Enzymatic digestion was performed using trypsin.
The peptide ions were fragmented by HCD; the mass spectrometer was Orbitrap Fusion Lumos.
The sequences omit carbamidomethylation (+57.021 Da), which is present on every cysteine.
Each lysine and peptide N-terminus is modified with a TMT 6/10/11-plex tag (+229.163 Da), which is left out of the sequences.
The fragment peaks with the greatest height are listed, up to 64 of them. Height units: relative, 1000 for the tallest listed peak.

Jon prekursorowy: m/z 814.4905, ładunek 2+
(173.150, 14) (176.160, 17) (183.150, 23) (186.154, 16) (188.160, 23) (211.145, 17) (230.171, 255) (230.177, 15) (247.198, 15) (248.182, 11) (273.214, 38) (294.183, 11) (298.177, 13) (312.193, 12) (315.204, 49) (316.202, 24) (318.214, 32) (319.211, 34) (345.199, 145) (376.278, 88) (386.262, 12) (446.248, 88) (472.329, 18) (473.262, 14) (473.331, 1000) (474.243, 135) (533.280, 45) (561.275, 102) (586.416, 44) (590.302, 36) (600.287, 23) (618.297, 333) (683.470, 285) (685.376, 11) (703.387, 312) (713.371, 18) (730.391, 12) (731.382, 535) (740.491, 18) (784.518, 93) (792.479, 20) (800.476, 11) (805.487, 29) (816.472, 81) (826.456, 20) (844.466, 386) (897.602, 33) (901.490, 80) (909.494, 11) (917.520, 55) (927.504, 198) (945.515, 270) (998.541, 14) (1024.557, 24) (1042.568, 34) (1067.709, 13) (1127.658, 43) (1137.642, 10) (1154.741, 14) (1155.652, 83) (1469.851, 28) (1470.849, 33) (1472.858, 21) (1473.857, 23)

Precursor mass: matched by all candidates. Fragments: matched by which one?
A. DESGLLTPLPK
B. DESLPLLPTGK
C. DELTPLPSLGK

A
In terms of matched b and y ions, the counts are 17 for A, 6 for B and 4 for C.

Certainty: 99%
Fragment ions: 183.150 internal PL-CO | 211.145 internal PL | 230.171 intact tag | 294.183 internal LTP-H2O | 312.193 internal LTP | 345.199 b1 | 376.278 y1 | 446.248 a2 | 473.331 y2 | 474.243 b2 | 533.280 a3 | 561.275 b3 | 586.416 y3 | 590.302 a4 | 600.287 b4-H2O | 618.297 b4 | 683.470 y4 | 703.387 a5 | 713.371 b5-H2O | 731.382 b5 | 784.518 y5 | 805.487 precursor-H2O(2+) | 816.472 a6 | 826.456 b6-H2O | 844.466 b6 | 897.602 y6 | 917.520 a7 | 927.504 b7-H2O | 945.515 b7 | 1024.557 b8-H2O | 1042.568 b8 | 1067.709 y8 | 1127.658 a9 | 1137.642 b9-H2O | 1154.741 y9 | 1155.652 b9